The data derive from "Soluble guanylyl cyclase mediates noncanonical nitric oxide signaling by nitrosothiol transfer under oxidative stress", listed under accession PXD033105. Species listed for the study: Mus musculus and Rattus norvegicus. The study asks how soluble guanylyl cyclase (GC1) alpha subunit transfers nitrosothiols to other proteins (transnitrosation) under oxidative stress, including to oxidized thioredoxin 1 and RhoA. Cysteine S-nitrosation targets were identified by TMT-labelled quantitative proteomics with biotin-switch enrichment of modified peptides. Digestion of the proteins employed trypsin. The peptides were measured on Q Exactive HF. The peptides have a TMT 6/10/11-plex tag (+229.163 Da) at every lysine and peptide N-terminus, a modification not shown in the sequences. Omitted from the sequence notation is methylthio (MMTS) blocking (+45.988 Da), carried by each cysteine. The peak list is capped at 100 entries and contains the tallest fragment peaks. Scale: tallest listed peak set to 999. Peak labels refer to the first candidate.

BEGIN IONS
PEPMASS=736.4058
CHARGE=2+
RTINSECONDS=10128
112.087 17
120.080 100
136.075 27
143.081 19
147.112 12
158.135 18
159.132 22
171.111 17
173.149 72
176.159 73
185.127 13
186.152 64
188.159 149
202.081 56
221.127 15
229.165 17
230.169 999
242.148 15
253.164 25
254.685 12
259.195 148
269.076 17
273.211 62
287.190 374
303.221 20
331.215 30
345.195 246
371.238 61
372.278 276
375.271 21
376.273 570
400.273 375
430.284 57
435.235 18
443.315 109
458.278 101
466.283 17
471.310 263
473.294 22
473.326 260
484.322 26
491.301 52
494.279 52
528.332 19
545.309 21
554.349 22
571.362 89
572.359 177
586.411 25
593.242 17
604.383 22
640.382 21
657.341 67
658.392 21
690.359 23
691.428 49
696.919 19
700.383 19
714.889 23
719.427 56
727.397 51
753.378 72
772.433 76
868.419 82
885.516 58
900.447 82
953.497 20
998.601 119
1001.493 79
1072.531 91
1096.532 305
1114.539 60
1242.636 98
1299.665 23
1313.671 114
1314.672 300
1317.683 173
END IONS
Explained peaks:
  376.273 y1 +K
  491.301 y2 +D
  604.383 y3 +L
  753.378 y4 +C
  900.447 y5 +F
  1001.493 y6 +T
  1072.531 y7 +A
  287.190 b1 +G
  400.273 b2 +L
  471.310 b3 +A
  572.359 b4 +T
  719.427 b5 +F
  868.419 b6 +C
  1096.532 b8 +LD
  473.294 y2-H2O
  554.349 b4-H2O
  259.195 a1
  372.278 a2
  443.315 a3
  691.428 a5
  727.397 precursor-H2O^2
  185.127 int. LA
  120.080 imm F
  230.169 cleaved tag
Top hit: GLATFCLDK
Estimated probability: 99%
Modifications: only the fixed ones
Elemental formula: C60[13C]8H112N12[15N]2O17S2
Calculated mass: 1470.7980 Da
Precursor mass error: -0.7 ppm
Matched intensity: 59%
Bond coverage: 8 of 8
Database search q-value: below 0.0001
Further peaks fit a co-eluting peptide: DILSNLIPK/2 at m/z 735.97, with b2 458.278, y2 473.326, b3 571.362, y3 586.411, b4 658.392, b5 772.433, b6 885.516, b7 998.601